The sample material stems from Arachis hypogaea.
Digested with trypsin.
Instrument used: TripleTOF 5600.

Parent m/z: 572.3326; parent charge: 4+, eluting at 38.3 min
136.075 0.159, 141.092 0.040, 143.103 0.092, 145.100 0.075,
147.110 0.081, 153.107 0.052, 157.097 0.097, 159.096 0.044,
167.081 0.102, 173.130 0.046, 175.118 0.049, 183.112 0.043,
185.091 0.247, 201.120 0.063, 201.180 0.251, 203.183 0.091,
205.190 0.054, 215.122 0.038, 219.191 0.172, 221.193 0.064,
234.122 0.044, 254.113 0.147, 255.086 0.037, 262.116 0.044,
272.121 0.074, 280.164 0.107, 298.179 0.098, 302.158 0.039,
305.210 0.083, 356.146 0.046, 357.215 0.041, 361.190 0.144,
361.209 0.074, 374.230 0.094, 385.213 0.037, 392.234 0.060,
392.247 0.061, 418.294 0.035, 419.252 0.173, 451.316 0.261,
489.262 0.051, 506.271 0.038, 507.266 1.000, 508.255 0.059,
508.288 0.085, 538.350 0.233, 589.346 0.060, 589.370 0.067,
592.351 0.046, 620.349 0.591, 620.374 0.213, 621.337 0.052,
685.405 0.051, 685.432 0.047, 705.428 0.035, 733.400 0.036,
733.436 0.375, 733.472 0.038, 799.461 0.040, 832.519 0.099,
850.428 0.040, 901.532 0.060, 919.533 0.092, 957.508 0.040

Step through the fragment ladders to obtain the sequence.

Precursor m/z 572.3326, charge 4+, neutral mass 2285.301 Da.

Series: y; read from: C-terminus; start: water plus a proton (19.018):
y1 451.316: +432.298 = K(+304.21)
y2 538.350: +87.034 = S
y3 685.432: +147.082 = F
y4 799.461: +114.029 = N
From: last y ion; to: whole peptide (MH+); difference: 1486.85 = an open gap

b ladder (N-terminus first), start = proton (1.007):
b1 392.247: +391.240 = S with the terminal +304.21
b2 507.266: +115.019 = D
b3 620.349: +113.083 = L/I
b4 733.436: +113.087 = L/I
b5 832.519: +99.083 = V
b6 919.533: +87.014 = S

Between the cleavages of b 919.533 and y 799.461, by the precursor mass: 568.32 = an open gap

From these steps alone: [+304.2054]-SDLLVS<568.32>NFSK[+304.2054]. Each L may be isoleucine.

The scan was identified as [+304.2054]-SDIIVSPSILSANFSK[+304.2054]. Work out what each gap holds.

PSILSA weighs 568.322, for the gap of 568.32.
Peptide mass: 2285.309 Da (calculated).

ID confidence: near certain
Ions assigned: 157.097 (int SP-CO), 167.081 (int SP-H2O), 185.091 (int SP), 234.122 (int NF-CO), 254.113 (int SPS-H2O), 262.116 (int NF), 272.121 (int SPS), 305.210 (intact tag), 392.247 (b1), 451.316 (y1), 489.262 (b2-H2O), 507.266 (b2), 538.350 (y2), 592.351 (y8++), 620.349 (b3), 685.432 (y3), 733.436 (b4), 799.461 (y4), 832.519 (b5), 901.532 (b6-H2O), 919.533 (b6)